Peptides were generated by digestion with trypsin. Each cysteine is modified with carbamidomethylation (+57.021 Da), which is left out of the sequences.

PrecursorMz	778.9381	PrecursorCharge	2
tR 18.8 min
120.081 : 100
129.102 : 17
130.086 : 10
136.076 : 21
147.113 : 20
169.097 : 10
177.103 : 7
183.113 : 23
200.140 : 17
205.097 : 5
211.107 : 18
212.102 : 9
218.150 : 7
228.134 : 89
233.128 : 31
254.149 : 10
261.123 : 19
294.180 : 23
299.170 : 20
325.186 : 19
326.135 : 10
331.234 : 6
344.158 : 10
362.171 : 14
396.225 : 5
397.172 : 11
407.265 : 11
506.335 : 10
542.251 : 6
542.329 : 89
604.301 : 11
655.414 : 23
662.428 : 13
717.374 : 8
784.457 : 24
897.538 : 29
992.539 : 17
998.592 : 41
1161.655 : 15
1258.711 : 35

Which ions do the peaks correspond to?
{"b2": 228.13, "y5": 542.33, "y9": 998.59, "y11": 1258.71, "int PY-CO": 233.13, "y8": 897.54, "y7": 784.46, "y6": 655.41, "imm. Y": 136.08, "b3": 299.17, "y1": 147.11, "int PY": 261.12, "int IPN": 325.19, "b2-NH3": 211.11, "a2": 200.14, "y1-H2O": 129.10, "y10": 1161.66, "int PYT": 362.17, "int PYTLE": 604.30, "y1-NH3": 130.09, "int AP": 169.10, "int PN": 212.10, "y2": 218.15, "y3": 331.23, "b4": 396.23}

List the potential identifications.
LNAPYTLEIPNLAK (99%)

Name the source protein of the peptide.
Outer membrane protein (BB432_03820, A0AAX0RHY7, Helicobacter pylori), residues 260 to 273; the same sequence is also encoded elsewhere (other genes: 31).

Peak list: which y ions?
y1, y2, y3, y5, y6, y7, y8, y9, y10 and y11.

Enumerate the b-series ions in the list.
b2, b3 and b4.

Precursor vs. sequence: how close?
The computed m/z is 778.9378; the error is therefore +0.4 ppm.